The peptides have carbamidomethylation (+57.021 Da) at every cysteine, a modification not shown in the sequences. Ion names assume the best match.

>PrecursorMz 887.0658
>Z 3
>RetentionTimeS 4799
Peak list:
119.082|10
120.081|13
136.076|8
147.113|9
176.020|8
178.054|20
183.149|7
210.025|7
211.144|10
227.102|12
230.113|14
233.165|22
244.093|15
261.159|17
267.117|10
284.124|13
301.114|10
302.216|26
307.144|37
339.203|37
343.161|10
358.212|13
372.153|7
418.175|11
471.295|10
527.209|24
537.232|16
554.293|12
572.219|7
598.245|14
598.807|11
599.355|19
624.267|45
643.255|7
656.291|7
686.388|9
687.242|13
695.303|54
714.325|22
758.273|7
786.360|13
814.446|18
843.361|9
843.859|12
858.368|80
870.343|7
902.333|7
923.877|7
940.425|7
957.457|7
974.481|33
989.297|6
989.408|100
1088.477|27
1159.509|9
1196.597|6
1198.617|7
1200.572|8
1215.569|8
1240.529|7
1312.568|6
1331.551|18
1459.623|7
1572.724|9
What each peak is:
- 147.113: y1
- 307.144: y2
- 537.232: y4
- 624.267: y5
- 695.303: y6
- 858.368: y7
- 989.408: y8
- 1088.477: y9
- 1159.509: y10
- 1331.551: y12
- 1459.623: y14
- 843.361: y16(2+)
- 261.159: b2
- 358.212: b3
- 471.295: b4
- 599.355: b5
- 686.388: b6
- 814.446: b7
- 974.481: b8
- 1200.572: b10
- 418.175: y3-H2O
- 957.457: b8-NH3
- 233.165: a2
- 183.149: int(LP-CO)
- 211.144: int(LP)
- 227.102: int(PE)
- 244.093: int(AGD)
- 284.124: int(PEG)
- 301.114: int(GAGD)
- 339.203: int(PLQ)
- 343.161: int(GDAV)
- 527.209: int(PEGAGD)
- 554.293: int(PLQSQ)
- 714.325: int(PLQSQC)
- 120.081: immonium F
- 136.076: immonium Y
- 843.859: y16(2+) 13C
Assignment: FLPLQSQCPEGAGDAVMYASTECK
Estimated probability: 99%
Modified residues: only the fixed ones
Elemental formula: C113H175N29O39S3
Cleavages seen: 18 of 23
Source protein: Kelch-like ECH-associated protein 1 (KEAP1, Q14145)
Location: 16-39
Organism: Homo sapiens
Precursor neutral mass: 2658.176 Da
Stretches of unproven order: F1-L2, P9-E10, G11-A12, G13-D14, T21-E22

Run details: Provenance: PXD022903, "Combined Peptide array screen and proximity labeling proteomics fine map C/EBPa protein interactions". Biological source: Homo sapiens. Experimental condition: strain: NB4; material: cells; genotype: BirA* ligase only (control); extract: neutravidin pulldown of biotinylated proteins; method: BioID, label-free DDA, Q Exactive HF-X. The protease used was trypsin. Method used for fragmentation: HCD.